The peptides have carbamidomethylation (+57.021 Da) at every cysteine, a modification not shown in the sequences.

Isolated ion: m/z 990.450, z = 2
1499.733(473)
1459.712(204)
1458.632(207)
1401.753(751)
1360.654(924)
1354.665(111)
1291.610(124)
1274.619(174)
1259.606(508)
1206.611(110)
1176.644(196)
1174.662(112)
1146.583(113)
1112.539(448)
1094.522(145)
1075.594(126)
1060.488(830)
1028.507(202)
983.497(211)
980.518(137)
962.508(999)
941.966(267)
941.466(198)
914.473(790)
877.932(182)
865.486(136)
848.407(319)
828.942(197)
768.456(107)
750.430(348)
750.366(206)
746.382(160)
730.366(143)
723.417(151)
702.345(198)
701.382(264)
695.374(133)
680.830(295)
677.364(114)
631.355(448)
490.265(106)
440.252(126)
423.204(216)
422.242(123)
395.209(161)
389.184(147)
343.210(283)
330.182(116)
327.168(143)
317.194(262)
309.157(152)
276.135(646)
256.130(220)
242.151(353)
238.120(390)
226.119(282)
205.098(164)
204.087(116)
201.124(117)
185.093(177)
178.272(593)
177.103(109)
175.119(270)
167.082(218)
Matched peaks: y1 +R (175.119), y3 +AA (317.194), y6 +AKD (631.355), y7 +D (746.382), y9 +PA (914.473), y13 (1458.632), b2 +GF (205.098), b3 +A (276.135), b4 +F (423.204), y10-H3PO4 (983.497), y11-H3PO4 (1112.539), y12-H3PO4 (1259.606), y13-H3PO4 (1360.654), y13-H3PO4^2 (680.830), y14-H3PO4 (1459.712), y14-H3PO4^2 (730.366), a2 (177.103), a4 (395.209), parent-H3PO4^2 (941.466), parent-H3PO4^2+i (941.966)
Ranked matches:
- GFAFVTFES(ph)PADAKDAAR [almost certain, 99%]
Mods: phosphorylation on S9
Chemical formula: C86H127N22O30P
Share of listed intensity explained: 38%
Observed mass: 1978.885 Da
Order not shown by the fragments: G1-F2, T6-S9, P10-A11, A13-D15

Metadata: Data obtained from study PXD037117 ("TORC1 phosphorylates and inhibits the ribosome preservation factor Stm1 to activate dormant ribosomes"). Organisms in this study: Saccharomyces cerevisiae and Homo sapiens. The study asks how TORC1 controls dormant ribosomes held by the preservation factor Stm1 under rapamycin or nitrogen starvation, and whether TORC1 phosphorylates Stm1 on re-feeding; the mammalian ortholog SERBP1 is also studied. Recorded for this sample: extract: phosphopeptides (Fe(III)-IMAC enrichment). The mass spectrometer used for acquisition was Orbitrap Fusion Lumos.